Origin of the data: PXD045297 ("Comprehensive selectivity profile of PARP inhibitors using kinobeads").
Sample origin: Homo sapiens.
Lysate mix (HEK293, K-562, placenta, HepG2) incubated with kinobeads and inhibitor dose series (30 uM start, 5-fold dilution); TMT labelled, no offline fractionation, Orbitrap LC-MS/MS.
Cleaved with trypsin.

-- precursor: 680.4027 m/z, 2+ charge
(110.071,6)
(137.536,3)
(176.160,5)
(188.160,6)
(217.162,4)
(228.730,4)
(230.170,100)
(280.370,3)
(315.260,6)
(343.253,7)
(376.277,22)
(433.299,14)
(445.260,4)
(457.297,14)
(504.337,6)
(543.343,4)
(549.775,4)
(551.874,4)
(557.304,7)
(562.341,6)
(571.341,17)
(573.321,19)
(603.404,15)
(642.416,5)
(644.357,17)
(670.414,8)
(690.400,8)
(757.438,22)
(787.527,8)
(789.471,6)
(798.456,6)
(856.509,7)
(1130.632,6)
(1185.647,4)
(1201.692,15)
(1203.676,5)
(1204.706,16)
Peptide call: [TMT6plex]-LNNVQEGK[TMT6plex] (prob. 99%)
Mods: a TMT 6/10/11-plex tag on the N-terminus and a TMT 6/10/11-plex tag on K8
Chemical formula: C53[13C]8H104N14[15N]2O18
Theoretical neutral mass: 1358.7924 Da
Mass error: -1.1 ppm
Protein's organism: Homo sapiens
Observed mass: 1358.791 Da
Order not fixed by the main ion series: none
Peak labels:
tag ion 230.170
a1 315.260
b1 343.253
y1 376.277
y2 433.299
b2 457.297
a3 543.343
y3 562.341
b3 571.341
a4 642.416
b4 670.414
y4 690.400
y5 789.471